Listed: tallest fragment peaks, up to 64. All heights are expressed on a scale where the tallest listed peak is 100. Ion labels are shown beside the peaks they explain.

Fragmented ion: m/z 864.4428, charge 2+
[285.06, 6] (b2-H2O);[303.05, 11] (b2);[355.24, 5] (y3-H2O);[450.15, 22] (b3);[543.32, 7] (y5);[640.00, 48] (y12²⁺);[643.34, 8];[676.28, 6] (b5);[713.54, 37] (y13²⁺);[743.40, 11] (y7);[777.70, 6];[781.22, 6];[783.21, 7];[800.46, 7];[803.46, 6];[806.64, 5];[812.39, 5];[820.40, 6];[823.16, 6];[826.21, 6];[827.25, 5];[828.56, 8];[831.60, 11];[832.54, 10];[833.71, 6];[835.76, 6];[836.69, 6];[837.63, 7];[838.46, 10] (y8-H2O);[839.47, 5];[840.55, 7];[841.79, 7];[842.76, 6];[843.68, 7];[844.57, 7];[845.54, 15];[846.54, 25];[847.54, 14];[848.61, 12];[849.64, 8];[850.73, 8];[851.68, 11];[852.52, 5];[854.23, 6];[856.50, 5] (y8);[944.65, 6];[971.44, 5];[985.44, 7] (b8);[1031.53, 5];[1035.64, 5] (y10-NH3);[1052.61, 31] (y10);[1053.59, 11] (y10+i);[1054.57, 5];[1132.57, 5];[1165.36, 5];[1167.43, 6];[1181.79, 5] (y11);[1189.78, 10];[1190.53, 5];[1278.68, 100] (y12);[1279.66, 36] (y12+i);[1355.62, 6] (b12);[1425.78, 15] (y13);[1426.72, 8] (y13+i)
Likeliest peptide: (+42.01)-MEFPEPVISIAVEPK (80%)
Precursor neutral mass: 1726.871 Da

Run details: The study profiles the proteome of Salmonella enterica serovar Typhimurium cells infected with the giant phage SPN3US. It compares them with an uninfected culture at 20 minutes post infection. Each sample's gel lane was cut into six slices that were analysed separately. Protease for the digest: trypsin. Recorded on LTQ Orbitrap Velos. Fragment m/z values are accurate only to about 0.5.